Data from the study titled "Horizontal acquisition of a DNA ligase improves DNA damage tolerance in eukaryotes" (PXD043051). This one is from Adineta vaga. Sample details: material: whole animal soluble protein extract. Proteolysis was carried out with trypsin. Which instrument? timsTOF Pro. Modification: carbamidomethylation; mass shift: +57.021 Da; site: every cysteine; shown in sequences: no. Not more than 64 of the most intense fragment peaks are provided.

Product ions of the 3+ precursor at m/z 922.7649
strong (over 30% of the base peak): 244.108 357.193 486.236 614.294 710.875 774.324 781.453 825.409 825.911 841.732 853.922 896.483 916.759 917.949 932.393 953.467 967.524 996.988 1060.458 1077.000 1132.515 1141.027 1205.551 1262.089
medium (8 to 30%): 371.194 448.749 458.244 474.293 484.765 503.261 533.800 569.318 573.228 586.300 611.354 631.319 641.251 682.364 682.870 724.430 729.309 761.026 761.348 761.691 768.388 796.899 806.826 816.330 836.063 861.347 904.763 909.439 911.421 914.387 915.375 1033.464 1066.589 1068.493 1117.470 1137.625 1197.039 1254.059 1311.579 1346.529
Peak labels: none made
Peptide call: unknown
Precursor neutral mass: 2765.273 Da